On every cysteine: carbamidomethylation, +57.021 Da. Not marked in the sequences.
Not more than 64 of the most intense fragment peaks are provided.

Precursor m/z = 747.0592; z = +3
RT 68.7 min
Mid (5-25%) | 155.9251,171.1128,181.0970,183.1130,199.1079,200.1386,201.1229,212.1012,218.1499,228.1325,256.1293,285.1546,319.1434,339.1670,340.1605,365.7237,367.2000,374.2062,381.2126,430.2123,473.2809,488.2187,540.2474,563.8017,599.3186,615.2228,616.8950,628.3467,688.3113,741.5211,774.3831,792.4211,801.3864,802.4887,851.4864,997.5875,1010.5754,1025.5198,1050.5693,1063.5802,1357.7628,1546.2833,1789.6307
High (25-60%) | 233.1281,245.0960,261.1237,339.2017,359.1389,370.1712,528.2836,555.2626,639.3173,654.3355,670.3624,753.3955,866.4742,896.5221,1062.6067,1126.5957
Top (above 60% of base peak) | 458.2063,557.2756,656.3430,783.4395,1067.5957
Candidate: PM[Oxidation]NVVVPTGNFGNILAAFYAK
Match confidence: 0.80
Close rivals: P[Oxidation]MNVVVPTGNFGNILAAFYAK (0.15)
Protein's organism: Anaerostipes caccae
Fragment annotation for the first candidate: 171.1128: internal PT-CO, 181.0970: b2-CH4SO, 199.1079: internal PT, 200.1386: y2-H2O, 201.1229: y2-NH3, 218.1499: y2, 228.1325: internal NI, 245.0960: b2, 256.1293: y4-NH3 2+, 285.1546: internal GNI, 359.1389: b3, 370.1712: internal PTGN, 381.2126: y3, 430.2123: a4, 458.2063: b4, 528.2836: y4, 540.2474: b5-NH3, 557.2756: b5, 599.3186: y5, 628.3467: a6, 639.3173: b6-NH3, 656.3430: b6, 670.3624: y6, 753.3955: b7, 783.4395: y7, 792.4211: y15 2+, 896.5221: y8, 1010.5754: y9, 1025.5198: b10, 1050.5693: y10-NH3, 1067.5957: y10

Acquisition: Species listed for the study: Anaerostipes caccae and Pseudoramibacter alactolyticus. Conditions of this sample: material: cells; time: mid-exponential phase. Protein cleavage by trypsin. Note that the data were acquired on Q Exactive with HCD fragmentation.